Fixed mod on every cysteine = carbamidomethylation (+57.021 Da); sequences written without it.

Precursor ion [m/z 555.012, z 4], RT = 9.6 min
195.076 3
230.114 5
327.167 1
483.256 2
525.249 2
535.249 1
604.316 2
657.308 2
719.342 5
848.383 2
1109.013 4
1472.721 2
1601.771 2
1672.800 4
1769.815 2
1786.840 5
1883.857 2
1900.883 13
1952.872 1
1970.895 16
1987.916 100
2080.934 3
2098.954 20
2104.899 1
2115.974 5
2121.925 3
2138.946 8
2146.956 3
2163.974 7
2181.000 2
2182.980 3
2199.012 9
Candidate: TQSNNAENKRPEEDRESGR, probability 99%
Molecular formula: C85H141N33O37
Calculated monoisotopic mass: 2216.0166 Da
Explained intensity: 78%
Backbone bonds with an ion: 11 of 18
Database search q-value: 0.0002
Observed mass: 2216.019 Da
Order not fixed by the main ion series: N8-E12, E16-R19
Fragment matches: 230.114 -> b2, 604.316 -> y5, 719.342 -> y6, 848.383 -> y7, 1109.013 -> precursor^2+, 1472.721 -> y12, 1601.771 -> y13, 1672.800 -> y14, 1769.815 -> b15, 1786.840 -> y15, 1883.857 -> y16-NH3, 1900.883 -> y16, 1970.895 -> y17-NH3, 1987.916 -> y17, 2098.954 -> y18-NH3, 2115.974 -> y18

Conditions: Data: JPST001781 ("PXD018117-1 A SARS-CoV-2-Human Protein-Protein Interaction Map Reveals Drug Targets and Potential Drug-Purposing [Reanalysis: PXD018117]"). Enzymatic digestion was performed using trypsin. Recorded on Q Exactive Plus.